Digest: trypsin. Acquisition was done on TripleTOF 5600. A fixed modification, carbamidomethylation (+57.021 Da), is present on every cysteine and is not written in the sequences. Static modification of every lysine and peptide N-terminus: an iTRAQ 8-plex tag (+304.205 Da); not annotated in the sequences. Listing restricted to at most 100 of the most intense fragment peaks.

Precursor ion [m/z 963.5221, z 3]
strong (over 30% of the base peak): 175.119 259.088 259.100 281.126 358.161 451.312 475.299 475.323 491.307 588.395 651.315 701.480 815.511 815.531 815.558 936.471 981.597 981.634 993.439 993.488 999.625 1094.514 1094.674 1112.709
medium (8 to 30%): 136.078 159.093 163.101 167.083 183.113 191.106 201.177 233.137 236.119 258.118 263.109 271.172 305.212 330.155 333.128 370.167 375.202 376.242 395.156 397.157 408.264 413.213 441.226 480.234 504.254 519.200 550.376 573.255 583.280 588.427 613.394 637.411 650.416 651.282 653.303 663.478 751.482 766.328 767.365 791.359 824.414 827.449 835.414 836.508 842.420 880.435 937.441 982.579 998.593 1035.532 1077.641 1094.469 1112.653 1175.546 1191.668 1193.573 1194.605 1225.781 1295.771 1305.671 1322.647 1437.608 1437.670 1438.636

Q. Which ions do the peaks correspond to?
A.
175.12 → y(1)+
263.11 → DF internal
305.21 → tag ion
358.16 → y(3)-NH3+
375.20 → y(3)+
376.24 → b(1)+
475.32 → b(2)+
504.25 → y(4)+
588.40 → b(3)+
651.32 → y(5)+
653.30 → y(12)-NH3++
701.48 → b(4)+
766.33 → y(6)+
767.37 → y(14)-NH3++
815.53 → b(5)+
880.44 → y(16)-NH3++
936.47 → y(8)+
981.60 → b(7)-H2O+
982.58 → b(7)-NH3+
993.49 → y(9)+
999.63 → b(7)+
1094.51 → y(10)+
1094.67 → b(8)-H2O+
1112.71 → b(8)+
1175.55 → y(11)-H2O+
1193.57 → y(11)+
1225.78 → b(9)+
1322.65 → y(12)+
1437.67 → y(13)+

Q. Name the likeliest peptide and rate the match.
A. AVLLNPSILLLDEVTGGLDFEAER (0.99)

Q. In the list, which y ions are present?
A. y1, y3, y4, y5, y6, y8, y9, y10, y11, y12 and y13.

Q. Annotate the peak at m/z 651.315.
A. That's y(5)+ at m/z 651.315, in other words the last 5 residues (FEAER), charge 1+.

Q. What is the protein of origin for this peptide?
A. ABC transporter B family member (Ahy_A04g017220, A0A445DAD5), residues 554 to 577; the same sequence is also encoded elsewhere (other genes: 1).

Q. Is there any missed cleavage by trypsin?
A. None were missed.